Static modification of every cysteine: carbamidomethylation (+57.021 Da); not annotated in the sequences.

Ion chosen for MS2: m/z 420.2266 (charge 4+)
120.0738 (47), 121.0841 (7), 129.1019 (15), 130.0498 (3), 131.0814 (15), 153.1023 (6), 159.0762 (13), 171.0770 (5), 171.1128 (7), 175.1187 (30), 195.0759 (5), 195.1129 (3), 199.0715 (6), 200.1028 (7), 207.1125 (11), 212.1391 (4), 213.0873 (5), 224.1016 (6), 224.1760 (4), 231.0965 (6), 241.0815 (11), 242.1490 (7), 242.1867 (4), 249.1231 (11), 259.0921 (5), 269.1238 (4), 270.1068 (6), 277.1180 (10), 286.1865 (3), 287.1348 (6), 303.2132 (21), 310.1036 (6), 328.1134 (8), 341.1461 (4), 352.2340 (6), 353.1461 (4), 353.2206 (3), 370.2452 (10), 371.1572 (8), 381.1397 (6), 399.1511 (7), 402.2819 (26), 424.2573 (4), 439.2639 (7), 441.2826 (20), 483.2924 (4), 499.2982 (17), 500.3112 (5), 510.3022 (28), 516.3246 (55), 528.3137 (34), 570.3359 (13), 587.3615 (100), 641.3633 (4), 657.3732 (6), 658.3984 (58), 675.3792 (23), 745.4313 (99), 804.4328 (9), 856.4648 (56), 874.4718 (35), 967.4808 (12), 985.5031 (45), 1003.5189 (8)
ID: KLQASFEESAANVKR
Assignment confidence: 99%
Not ruled out: none in contention
Monoisotopic mass: 1676.8846 Da | Explained intensity: 79% | Protein match: Uncharacterized protein (SMACR_04508, A0A8S8ZUT6) | Species: Sordaria macrospora | Stretches of unproven order: K1-L2
Identified fragments:
120.0738 47 ?
121.0841 7 ?
129.1019 15 ?
130.0498 3 ?
131.0814 15 int AS-CO
153.1023 6 ?
159.0762 13 int AS
171.0770 5 ?
171.1128 7 ?
175.1187 30 y1
195.0759 5 ?
195.1129 3 ?
199.0715 6 ?
200.1028 7 int QA
207.1125 11 ?
212.1391 4 b4-H2O^2+
213.0873 5 ?
224.1016 6 ?
224.1760 4 b2-H2O
231.0965 6 int EE-CO
241.0815 11 int EE-H2O
242.1490 7 int LQ
242.1867 4 b2
249.1231 11 int FE-CO
259.0921 5 int EE
269.1238 4 int QAS-H2O
270.1068 6 ?
277.1180 10 int FE
286.1865 3 y2-NH3
287.1348 6 int QAS
303.2132 21 y2
310.1036 6 ?
328.1134 8 ?
341.1461 4 ?
352.2340 6 b3-H2O
353.1461 4 ?
353.2206 3 b3-NH3
370.2452 10 b3
371.1572 8 ?
381.1397 6 ?
399.1511 7 ?
402.2819 26 y3
424.2573 4 b4-NH3
439.2639 7 ?
441.2826 20 b4
483.2924 4 ?
499.2982 17 y4-NH3
500.3112 5 ?
510.3022 28 b5-H2O
516.3246 55 y4
528.3137 34 b5
570.3359 13 y5-NH3
587.3615 100 y5
641.3633 4 ?
657.3732 6 b6-H2O
658.3984 58 y6
675.3792 23 b6
745.4313 99 y7
804.4328 9 ?
856.4648 56 y8-H2O
874.4718 35 y8
967.4808 12 ?
985.5031 45 y9-H2O
1003.5189 8 y9

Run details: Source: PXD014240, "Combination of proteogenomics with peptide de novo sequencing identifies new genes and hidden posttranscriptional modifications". Organism of origin: Sordaria macrospora. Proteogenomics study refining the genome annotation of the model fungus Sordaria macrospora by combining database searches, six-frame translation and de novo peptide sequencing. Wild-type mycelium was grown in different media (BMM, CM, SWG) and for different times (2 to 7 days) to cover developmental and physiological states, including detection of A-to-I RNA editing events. Sample conditions: strain: R19027 (wild type); genotype: wild type; genome: PRJNA391581; material: mycelium; time: 7 days; medium: BMM liquid medium; method: trypsin digestion, pH 8. For digestion, trypsin was used.